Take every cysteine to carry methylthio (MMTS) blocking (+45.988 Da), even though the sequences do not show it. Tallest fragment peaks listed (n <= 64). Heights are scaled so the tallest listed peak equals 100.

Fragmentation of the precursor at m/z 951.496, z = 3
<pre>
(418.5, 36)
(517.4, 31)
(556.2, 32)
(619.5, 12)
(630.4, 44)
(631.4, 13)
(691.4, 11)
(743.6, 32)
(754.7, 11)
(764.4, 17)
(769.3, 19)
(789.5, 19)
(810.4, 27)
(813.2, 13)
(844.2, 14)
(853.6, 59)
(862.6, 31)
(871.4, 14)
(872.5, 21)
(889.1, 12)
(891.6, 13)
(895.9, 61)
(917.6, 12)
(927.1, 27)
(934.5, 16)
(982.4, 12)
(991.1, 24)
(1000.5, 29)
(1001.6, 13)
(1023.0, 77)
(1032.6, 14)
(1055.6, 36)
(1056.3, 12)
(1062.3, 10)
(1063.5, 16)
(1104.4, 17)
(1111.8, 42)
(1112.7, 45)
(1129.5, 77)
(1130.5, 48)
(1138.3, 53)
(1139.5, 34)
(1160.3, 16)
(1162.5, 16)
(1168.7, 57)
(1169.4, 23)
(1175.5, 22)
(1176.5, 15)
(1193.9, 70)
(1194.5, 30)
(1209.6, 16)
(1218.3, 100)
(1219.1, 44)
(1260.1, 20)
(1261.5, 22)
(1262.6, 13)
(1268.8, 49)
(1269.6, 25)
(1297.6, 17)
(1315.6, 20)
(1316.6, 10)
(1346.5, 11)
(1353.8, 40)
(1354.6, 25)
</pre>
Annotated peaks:
1218.3	b22++
1129.5	y10
853.6	b16-H2O++
1268.8	b23++
1130.5	y10 isotope
630.4	y6
1353.8	b25++
1055.6	b19++
418.5	y4
743.6	y7
862.6	b16++ or y23+++
517.4	y5
1000.5	y9
927.1	b17++
991.1	b18++
1261.5	b12
872.5	y8
1315.6	y12
769.3	b14++
789.5	b8
1297.6	b24++ or y12-H2O
1162.5	b11
1032.6	y18++
1001.6	y9 isotope
1262.6	b12 isotope
813.2	b15++
1316.6	y12 isotope
Top candidate: VAPIHAEAPEFVEM(ox)SVEQEILVTGIK
Reliability: confident
Modified residues: oxidation on M14 | Molecular formula: C128H206N30O41S | Monoisotopic mass: 2851.4677 Da | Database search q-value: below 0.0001 | Source protein: ATP synthase subunit beta (BEMITA_LOCUS2140, A0A9P0A2J4) | Organism: Bemisia tabaci | Precursor neutral mass: 2851.466 Da | Order not fixed by the main ion series: V1-A8, P9-F11, E13-M14, G24-I25

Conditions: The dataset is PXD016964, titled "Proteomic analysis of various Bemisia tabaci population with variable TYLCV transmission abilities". Material from Bemisia tabaci was analysed. The sample: material: whole adult insects; medium: cotton seedlings. Digestion enzyme: trypsin. Instrument of acquisition: LTQ Orbitrap Velos. Fragment masses are of low resolution, good to about 0.5 m/z.